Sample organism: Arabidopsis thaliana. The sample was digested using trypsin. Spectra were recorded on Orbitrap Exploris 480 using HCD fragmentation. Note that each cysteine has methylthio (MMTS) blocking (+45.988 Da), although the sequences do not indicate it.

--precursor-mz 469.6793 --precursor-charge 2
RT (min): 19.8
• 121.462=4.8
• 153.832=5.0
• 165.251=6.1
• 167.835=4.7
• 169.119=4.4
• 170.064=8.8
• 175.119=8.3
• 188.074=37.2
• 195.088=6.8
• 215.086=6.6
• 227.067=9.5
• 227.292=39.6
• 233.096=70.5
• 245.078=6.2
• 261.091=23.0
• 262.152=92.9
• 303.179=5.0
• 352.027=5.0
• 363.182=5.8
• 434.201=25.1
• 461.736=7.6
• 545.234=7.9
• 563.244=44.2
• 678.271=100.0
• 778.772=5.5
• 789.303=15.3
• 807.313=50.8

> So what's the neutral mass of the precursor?
937.344 Da, the result of (m/z minus 1.00728) times 2.

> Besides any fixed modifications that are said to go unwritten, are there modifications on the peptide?
No, nothing to report.

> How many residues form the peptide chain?
Residue count: 8.

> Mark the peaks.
{"y1 +R": 175.119, "y2 +S": 262.152, "y4 +GD": 434.201, "y5 +E": 563.244, "y6 +D": 678.271, "y7 +E": 807.313, "b2 +ME": 261.091, "y5-H2O": 545.234, "y7-H2O": 789.303, "a2": 233.096, "int. ED-H2O": 227.067, "int. ED": 245.078}

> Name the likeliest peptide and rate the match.
MEDEGDSR
Confidence: 99%
Runners-up: n/a